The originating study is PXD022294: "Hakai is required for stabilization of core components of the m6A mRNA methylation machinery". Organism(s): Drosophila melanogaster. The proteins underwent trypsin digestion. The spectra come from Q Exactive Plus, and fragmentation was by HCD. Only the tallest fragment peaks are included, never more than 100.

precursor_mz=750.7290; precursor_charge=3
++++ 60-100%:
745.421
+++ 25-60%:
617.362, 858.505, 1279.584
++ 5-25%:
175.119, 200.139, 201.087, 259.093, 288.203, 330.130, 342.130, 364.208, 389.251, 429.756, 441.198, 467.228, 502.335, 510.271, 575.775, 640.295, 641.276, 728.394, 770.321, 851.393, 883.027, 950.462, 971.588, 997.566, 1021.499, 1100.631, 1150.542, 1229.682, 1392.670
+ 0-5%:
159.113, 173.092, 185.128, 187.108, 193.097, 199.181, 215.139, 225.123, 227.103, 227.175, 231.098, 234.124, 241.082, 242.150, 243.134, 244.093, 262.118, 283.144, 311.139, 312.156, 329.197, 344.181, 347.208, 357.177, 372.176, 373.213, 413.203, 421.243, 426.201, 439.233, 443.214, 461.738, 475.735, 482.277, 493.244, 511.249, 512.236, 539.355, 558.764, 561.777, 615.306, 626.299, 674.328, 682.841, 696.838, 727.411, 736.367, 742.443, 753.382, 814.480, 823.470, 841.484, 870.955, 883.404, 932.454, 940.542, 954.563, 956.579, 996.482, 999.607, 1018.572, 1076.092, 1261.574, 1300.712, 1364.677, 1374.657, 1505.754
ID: AKFYPEDVAEELIQDITLR
Assignment confidence: very strong
PTMs: none
Formula: C102H160N24O33
Monoisotopic mass: 2249.1580 Da
Precursor error: +3.2 ppm
Matched intensity: 87%
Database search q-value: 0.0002
Precursor neutral mass: 2249.165 Da
Marked peaks:
- internal AE-CO, 173.092
- y1, 175.119
- internal LI-CO, 199.181
- b2, 200.139
- internal AE, 201.087
- internal IT, 215.139
- internal EL-H2O, 225.123
- internal PE, 227.103
- internal LI, 227.175
- internal EE-CO, 231.098
- internal EE-H2O, 241.082
- internal IQ, 242.150
- internal EL, 243.134
- internal QD, 244.093
- internal EE, 259.093
- internal FY-CO, 283.144
- y2, 288.203
- internal FY, 311.139
- b3-H2O, 329.197
- internal AEE, 330.130
- internal PED, 342.130
- b3, 347.208
- internal IQD, 357.177
- y6-H2O++, 364.208
- internal EEL, 372.176
- y6++, 373.213
- y3, 389.251
- y7-NH3++, 421.243
- b7++, 426.201
- y7++, 429.756
- internal KFY, 439.233
- internal PEDV, 441.198
- internal AEEL, 443.214
- b8++, 475.735
- a4, 482.277
- b4-NH3, 493.244
- y4, 502.335
- b4, 510.271
- b9++, 511.249
- internal PEDVA, 512.236
- b10++, 575.775
- y5, 617.362
- b11++, 640.295
- internal PEDVAE, 641.276
- b12++, 696.838
- y6-H2O, 727.411
- y6-NH3, 728.394
- b6, 736.367
- y6, 745.421
- b13++, 753.382
- y7-NH3, 841.484
- b7, 851.393
- y7, 858.505
- y15++, 870.955
- b8-H2O, 932.454
- b8, 950.462
- y8-NH3, 954.563
- y8, 971.588
- b9, 1021.499
- y9, 1100.631
- b10, 1150.542
- y10, 1229.682
- b11-H2O, 1261.574
- b11, 1279.584
- y11, 1300.712
- a12, 1364.677
- b12-H2O, 1374.657
- b12, 1392.670
- b13, 1505.754